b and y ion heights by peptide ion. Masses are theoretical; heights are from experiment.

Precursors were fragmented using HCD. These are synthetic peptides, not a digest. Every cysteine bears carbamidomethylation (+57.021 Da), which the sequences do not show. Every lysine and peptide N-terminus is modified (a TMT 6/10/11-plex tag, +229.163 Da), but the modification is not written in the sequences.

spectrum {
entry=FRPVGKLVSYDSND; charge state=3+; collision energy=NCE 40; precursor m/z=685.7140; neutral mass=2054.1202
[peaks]
134.045 285 y1
248.088 713 y2
267.173 571 b2²⁺
335.120 143 y3
377.239 357 b1
533.340 357 b2
572.374 285 b6²⁺
628.916 713 b7²⁺
678.450 642 b8²⁺
721.966 428 b9²⁺
729.461 71 b4
786.482 214 b5
803.498 214 b10²⁺
861.011 999 b11²⁺
}

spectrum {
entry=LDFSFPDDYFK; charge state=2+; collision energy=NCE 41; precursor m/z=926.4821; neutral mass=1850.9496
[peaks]
343.254 220 b1
376.276 340 y1
458.281 999 b2
523.344 210 y2
605.350 280 b3
686.407 290 y3
692.382 420 b4
801.434 140 y4
839.450 120 b5
916.461 30 y5
1013.514 190 y6
1051.530 50 b7
1160.583 30 y7
1166.557 90 b8
1247.615 20 y8
1394.683 10 y9
}

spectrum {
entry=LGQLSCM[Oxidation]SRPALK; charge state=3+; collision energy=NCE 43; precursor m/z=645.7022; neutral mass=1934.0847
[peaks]
329.228 130 y4²⁺
343.254 549 b1
376.276 769 y1
400.276 260 b2
407.279 250 y5²⁺
450.795 130 y6²⁺
489.360 400 y2
528.334 769 b3
560.397 250 y3
639.828 20 b9²⁺
641.418 360 b4
657.450 999 y4
728.450 300 b5
888.481 90 b6
1559.823 80 b12
}

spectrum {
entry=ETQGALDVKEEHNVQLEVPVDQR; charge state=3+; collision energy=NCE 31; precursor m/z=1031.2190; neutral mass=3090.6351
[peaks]
303.178 999 y2
614.326 200 y5
713.394 100 y6
829.954 200 b11²⁺
898.483 200 b12²⁺
944.489 300 b7
955.521 300 y8
1005.039 200 b14²⁺
1069.068 200 b15²⁺
1074.584 300 y16²⁺
1125.610 100 b16²⁺
1190.131 400 b17²⁺
1239.666 400 b18²⁺
1395.240 400 b21²⁺
}